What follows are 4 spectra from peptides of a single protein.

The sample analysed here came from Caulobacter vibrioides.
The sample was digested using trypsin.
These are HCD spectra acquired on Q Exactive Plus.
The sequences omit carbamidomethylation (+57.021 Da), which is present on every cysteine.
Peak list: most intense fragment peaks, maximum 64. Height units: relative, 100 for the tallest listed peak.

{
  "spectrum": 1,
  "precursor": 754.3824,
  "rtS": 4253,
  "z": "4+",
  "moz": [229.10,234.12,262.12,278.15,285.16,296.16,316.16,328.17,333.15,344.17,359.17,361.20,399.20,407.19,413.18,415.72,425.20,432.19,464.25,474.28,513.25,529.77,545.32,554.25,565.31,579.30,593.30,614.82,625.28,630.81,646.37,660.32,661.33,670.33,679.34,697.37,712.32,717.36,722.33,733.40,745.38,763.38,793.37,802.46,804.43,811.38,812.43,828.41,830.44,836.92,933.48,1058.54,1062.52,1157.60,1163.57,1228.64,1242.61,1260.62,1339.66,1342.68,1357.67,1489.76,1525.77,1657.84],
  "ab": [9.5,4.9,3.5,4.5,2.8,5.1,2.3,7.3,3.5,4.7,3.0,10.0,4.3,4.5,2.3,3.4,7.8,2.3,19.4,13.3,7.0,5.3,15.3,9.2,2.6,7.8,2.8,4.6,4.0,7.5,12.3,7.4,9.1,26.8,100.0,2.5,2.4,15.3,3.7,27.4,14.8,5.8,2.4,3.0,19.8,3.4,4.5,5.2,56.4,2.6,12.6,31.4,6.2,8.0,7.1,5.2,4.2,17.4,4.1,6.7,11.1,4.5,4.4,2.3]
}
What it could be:
  KGMDTLALPMVANFPAPPTEEASTAIWR (99%)
Peak assignments: 361.20 (y2), 474.28 (y3), 545.32 (y4), 733.40 (y6), 804.43 (y7), 933.48 (y8), 1062.52 (y9), 1163.57 (y10), 1260.62 (y11), 630.81 (y11²⁺), 1357.67 (y12), 679.34 (y12²⁺), 1525.77 (y14), 763.38 (y14²⁺), 836.92 (y15²⁺), 432.19 (b4), 717.36 (b7), 830.44 (b8), 415.72 (b8²⁺), 464.25 (b9²⁺), 1058.54 (b10), 529.77 (b10²⁺), 1157.60 (b11), 579.30 (b11²⁺), 1228.64 (b12), 614.82 (b12²⁺), 1342.68 (b13), 1489.76 (b14), 745.38 (b14²⁺), 1657.84 (b16), 344.17 (y2-NH3), 1242.61 (y11-H2O), 1339.66 (y12-H2O), 670.33 (y12-H2O²⁺), 828.41 (y15-NH3²⁺), 812.43 (b8-H2O), 229.10 (internal PM), 234.12 (internal NF-CO), 262.12 (internal NF), 278.15 (internal PPT-H2O), 285.16 (internal VAN), 296.16 (internal PPT), 316.16 (internal FPA), 328.17 (internal PMV), 333.15 (internal ANF), 399.20 (internal PMVA), 425.20 (internal PPTE), 513.25 (internal PMVAN), 554.25 (internal PPTEE), 625.28 (internal PPTEEA), 660.32 (internal PMVANF)

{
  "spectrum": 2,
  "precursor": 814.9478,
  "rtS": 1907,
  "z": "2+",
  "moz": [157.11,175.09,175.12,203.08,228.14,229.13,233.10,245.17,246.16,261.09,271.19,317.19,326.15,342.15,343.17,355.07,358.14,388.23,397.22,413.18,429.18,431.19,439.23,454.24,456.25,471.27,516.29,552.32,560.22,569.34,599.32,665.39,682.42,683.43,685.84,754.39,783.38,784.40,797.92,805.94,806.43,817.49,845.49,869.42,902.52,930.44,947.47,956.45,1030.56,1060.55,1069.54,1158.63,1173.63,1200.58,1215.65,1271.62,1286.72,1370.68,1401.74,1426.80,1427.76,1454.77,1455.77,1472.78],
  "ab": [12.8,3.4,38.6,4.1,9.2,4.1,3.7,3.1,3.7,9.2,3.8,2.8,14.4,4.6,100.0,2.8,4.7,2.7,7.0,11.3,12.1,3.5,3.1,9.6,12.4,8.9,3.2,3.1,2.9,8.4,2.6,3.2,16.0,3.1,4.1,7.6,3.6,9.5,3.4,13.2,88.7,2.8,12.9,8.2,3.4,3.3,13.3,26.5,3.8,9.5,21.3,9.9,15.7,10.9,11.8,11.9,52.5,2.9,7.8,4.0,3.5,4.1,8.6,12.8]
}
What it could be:
  RADILLYGQQGPAAR (99%)
Peak assignments: 175.12 (y1), 246.16 (y2), 317.19 (y3), 471.27 (y5), 599.32 (y6), 784.40 (y8), 947.47 (y9), 1060.55 (y10), 1173.63 (y11), 1286.72 (y12), 1401.74 (y13), 1472.78 (y14), 228.14 (b2), 343.17 (b3), 456.25 (b4), 569.34 (b5), 682.42 (b6), 845.49 (b7), 902.52 (b8), 1030.56 (b9), 1158.63 (b10), 1215.65 (b11), 1454.77 (b14), 157.11 (y1-H2O), 229.13 (y2-NH3), 397.22 (y4-NH3), 454.24 (y5-NH3), 930.44 (y9-NH3), 1455.77 (y14-NH3), 326.15 (b3-NH3), 439.23 (b4-NH3), 552.32 (b5-NH3), 665.39 (b6-NH3), 817.49 (a7), 805.94 (prec-H2O²⁺), 806.43 (prec-NH3²⁺)

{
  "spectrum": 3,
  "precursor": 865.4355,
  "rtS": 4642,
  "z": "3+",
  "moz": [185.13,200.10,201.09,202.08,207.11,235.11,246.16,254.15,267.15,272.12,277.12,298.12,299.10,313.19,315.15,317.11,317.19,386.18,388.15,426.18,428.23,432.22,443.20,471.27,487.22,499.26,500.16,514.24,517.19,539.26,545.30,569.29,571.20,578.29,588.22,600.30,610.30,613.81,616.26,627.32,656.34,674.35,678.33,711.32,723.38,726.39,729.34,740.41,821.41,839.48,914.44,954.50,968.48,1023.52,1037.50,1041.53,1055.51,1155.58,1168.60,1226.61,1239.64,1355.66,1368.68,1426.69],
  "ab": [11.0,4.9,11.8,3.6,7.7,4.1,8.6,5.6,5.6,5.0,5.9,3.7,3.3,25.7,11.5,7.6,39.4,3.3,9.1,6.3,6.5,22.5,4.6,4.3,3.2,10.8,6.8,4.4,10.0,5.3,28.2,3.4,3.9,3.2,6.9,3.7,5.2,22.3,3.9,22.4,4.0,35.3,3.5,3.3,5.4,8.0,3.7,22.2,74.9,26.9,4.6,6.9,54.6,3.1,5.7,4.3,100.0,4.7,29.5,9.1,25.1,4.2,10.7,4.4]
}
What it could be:
  IAQWQLVDSNAEALSFFELDAAR (99%)
Peak assignments: 246.16 (y2), 317.19 (y3), 432.22 (y4), 545.30 (y5), 674.35 (y6), 821.41 (y7), 968.48 (y8), 1055.51 (y9), 1168.60 (y10), 1239.64 (y11), 1368.68 (y12), 185.13 (b2), 313.19 (b3), 499.26 (b4), 627.32 (b5), 740.41 (b6), 839.48 (b7), 954.50 (b8), 1041.53 (b9), 1155.58 (b10), 1226.61 (b11), 1355.66 (b12), 1426.69 (b13), 656.34 (y6-H2O), 1037.50 (y9-H2O), 610.30 (b5-NH3), 723.38 (b6-NH3), 1023.52 (b9-H2O), 471.27 (a4), 200.10 (internal AQ), 201.09 (internal AE), 202.08 (internal SN), 207.11 (internal SF-CO), 235.11 (internal SF), 272.12 (internal AEA), 277.12 (internal FE), 299.10 (internal DSN-H2O), 315.15 (internal QW), 317.11 (internal DSN), 386.18 (internal AQW), 388.15 (internal DSNA), 428.23 (internal WQL), 443.20 (internal QWQ), 514.24 (internal AQWQ)

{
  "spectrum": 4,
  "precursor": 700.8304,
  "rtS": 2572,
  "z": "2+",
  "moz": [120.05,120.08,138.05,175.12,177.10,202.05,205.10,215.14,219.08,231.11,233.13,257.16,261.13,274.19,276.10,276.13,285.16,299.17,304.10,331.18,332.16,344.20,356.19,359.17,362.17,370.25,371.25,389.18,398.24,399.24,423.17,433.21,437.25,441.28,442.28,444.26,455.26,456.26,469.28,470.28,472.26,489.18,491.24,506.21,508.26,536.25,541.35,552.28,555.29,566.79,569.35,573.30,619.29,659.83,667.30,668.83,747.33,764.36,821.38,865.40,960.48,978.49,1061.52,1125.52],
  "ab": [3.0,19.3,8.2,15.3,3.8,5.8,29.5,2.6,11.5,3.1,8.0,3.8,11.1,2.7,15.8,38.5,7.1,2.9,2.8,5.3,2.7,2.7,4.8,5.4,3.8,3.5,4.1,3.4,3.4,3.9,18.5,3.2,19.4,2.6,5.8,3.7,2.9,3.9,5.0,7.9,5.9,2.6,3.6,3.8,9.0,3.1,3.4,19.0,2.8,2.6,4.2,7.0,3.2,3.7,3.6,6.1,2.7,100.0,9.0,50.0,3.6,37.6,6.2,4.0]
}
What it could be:
  FGAM[+15.9949]LTPDDYVR (99%)
Peak assignments: 175.12 (y1), 274.19 (y2), 437.25 (y3), 552.28 (y4), 667.30 (y5), 764.36 (y6), 865.40 (y7), 433.21 (y7²⁺), 978.49 (y8), 1125.52 (y9), 205.10 (b2), 276.13 (b3), 423.17 (b4), 536.25 (b5), 257.16 (y2-NH3), 747.33 (y6-NH3), 960.48 (y8-H2O), 1061.52 (y9-CH4SO), 359.17 (b4-CH4SO), 573.30 (b6-CH4SO), 619.29 (b6-H2O), 177.10 (a2), 508.26 (a5), 668.83 (prec-CH4SO²⁺), 215.14 (internal LT), 219.08 (internal AM[+15.9949]), 233.13 (internal M[+15.9949]L-CO), 261.13 (internal M[+15.9949]L), 276.10 (internal GAM[+15.9949]), 332.16 (internal AM[+15.9949]L), 362.17 (internal M[+15.9949]LT), 120.08 (Imm-F)

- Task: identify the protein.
  Soluble lytic murein transglycosylase SdpA (sdpA, A0A0H3C7P1).

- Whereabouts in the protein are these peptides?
  IAQWQLVDSNAEALSFFELDAAR (89-111), FGAMLTPDDYVR (197-208), RADILLYGQQGPAAR (209-223), KGMDTLALPMVANFPAPPTEEASTAIWR (278-305).

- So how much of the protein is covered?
  11% of the protein: 78 of 699 residues.